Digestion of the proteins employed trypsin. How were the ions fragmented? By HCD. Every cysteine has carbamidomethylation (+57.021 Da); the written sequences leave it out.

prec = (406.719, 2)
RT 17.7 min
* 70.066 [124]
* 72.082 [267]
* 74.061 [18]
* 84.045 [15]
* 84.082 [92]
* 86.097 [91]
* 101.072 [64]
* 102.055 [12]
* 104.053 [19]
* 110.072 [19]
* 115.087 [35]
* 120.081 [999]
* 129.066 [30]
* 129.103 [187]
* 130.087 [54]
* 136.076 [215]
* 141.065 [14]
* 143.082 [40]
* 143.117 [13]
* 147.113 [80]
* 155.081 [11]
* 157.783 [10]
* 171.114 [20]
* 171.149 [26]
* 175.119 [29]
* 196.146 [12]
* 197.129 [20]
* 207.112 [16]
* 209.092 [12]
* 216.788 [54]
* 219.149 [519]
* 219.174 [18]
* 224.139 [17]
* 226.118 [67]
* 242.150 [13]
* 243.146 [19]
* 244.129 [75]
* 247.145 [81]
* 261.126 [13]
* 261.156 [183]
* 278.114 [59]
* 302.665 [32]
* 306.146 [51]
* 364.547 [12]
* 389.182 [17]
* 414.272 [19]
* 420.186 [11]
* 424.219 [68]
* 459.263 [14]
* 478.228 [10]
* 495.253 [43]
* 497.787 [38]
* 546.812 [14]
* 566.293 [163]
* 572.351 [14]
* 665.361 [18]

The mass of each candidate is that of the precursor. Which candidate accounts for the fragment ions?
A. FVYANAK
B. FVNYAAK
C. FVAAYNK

C fits best.

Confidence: 99%
Peak assignments:
- 72.082: imm. V
- 84.082: imm. K-NH3
- 115.087: internal-AA-CO
- 120.081: imm. F
- 129.103: y1-H2O
- 130.087: y1-NH3
- 136.076: imm. Y
- 143.082: internal-AA
- 143.117: internal-VA-CO
- 147.113: y1
- 171.114: internal-VA
- 219.149: a2
- 242.150: internal-VAA
- 243.146: y2-H2O
- 244.129: y2-NH3
- 247.145: b2
- 261.156: y2
- 278.114: internal-YN
- 306.146: internal-AAY
- 420.186: internal-AAYN
- 424.219: y3
- 478.228: y4-NH3
- 495.253: y4
- 566.293: y5
- 665.361: y6